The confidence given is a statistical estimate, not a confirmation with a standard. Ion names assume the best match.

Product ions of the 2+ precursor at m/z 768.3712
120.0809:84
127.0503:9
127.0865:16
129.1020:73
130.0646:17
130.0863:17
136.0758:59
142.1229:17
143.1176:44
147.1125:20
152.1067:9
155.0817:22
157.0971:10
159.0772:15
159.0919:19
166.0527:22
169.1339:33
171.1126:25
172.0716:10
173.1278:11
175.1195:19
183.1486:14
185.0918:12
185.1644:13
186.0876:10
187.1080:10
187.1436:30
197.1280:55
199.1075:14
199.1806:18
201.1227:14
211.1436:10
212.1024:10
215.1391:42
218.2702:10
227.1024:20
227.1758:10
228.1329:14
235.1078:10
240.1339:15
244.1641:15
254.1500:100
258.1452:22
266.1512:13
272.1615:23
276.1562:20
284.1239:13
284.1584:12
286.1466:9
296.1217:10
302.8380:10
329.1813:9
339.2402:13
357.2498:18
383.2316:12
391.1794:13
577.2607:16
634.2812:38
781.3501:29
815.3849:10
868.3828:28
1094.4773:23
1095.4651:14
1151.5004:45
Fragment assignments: 120.08 [imm(F)] | 127.09 [internal-GP-CO] | 129.10 [y1-H2O] | 130.09 [y1-NH3] | 143.12 [internal-GI-CO] | 147.11 [y1] | 155.08 [internal-GP] | 159.08 [internal-TG] | 159.09 [imm(W)] | 171.11 [internal-GI] | 187.14 [a2] | 197.13 [b2-H2O] | 199.11 [internal-PE-CO] | 215.14 [b2] | 227.10 [internal-PE] | 228.13 [internal-GIG] | 235.11 [internal-SF] | 244.16 [a3] | 254.15 [b3-H2O] | 258.15 [y2-H2O] | 272.16 [b3] | 276.16 [y2] | 284.12 [internal-GPE] | 329.18 [internal-TGIG] | 391.18 [y3] | 577.26 [y4] | 634.28 [y5] | 781.35 [y6] | 868.38 [y7] | 1094.48 [y9] | 1151.50 [y10]
Best match: LTGIGPESFGWDEK
Conf.: 99%
PTMs: none; Elemental formula: C70H102N16O23; Precursor error: -1.6 ppm; Intensity explained: 66%; Backbone bonds with an ion: 11 of 13; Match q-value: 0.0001; Measured neutral mass: 1534.728 Da; Termini: one end was not made by the enzyme

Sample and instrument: The protease used was trypsin. Measurements were performed with Q Exactive HF as the instrument.